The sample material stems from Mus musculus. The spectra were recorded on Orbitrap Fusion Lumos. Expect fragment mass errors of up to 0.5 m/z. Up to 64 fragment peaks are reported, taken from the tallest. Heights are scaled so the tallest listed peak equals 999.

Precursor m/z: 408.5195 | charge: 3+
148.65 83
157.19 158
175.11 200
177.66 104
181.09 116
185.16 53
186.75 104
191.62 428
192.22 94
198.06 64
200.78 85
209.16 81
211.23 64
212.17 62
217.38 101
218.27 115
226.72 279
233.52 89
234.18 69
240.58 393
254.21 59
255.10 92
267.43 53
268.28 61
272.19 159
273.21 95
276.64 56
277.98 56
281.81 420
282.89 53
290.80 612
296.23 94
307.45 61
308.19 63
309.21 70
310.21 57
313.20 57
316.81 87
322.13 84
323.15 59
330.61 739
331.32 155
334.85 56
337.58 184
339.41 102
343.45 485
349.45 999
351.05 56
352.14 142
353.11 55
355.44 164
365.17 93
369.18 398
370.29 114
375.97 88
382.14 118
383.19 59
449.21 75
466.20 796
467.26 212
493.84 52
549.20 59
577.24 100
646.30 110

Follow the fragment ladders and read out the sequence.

Given a precursor m/z of 408.5195 and a charge of 3+, the neutral mass equals 1222.537 Da.

Starting from water plus a proton (19.018), the y series reads from the C-terminus:
y1 175.11: +156.09 = R
y2 272.19: +97.08 = P
y3 369.18: +96.99 = P
y4 466.20: +97.02 = P
Remainder from the last y ion to MH+: 757.34 = a stretch of undetermined residues

Start at 1.007 (a proton) and follow the b series from the N-terminus:
b2 313.20: +312.19 = a mass that would fit R + R
b4 577.24: +264.04 = maybe T + Y; order not shown

From b 577.24, y 466.20 and the neutral mass: 181.11 = a stretch of undetermined residues

These singly charged ions give only part of the sequence: <312.19><264.04><181.11>PPPR.

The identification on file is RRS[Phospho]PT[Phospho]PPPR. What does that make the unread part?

RR weighs 312.202, for the gap of 312.19.
S[Phospho]P weighs 264.051, for the gap of 264.04.
T[Phospho] weighs 181.014, for the gap of 181.11.
Peptide mass: 1222.537 Da (calculated).

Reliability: 0.99
Fragment annotation: 157.19 (b2^2+ or y1-H2O) | 175.11 (y1) | 191.62 (b3-H3PO4^2+) | 233.52 (y4^2+) | 240.58 (b3^2+ or b4-H3PO4^2+) | 255.10 (y2-NH3) | 272.19 (y2) | 296.23 (b2-NH3) | 313.20 (b2) | 330.61 (b5-H3PO4^2+) | 352.14 (y3-NH3) | 369.18 (y3) | 370.29 (y3 isotope) | 375.97 (precursor-H3PO4^3+) | 382.14 (b3-H3PO4) | 466.20 (y4) | 467.26 (y4 isotope) | 577.24 (b4) | 646.30 (y6-H3PO4)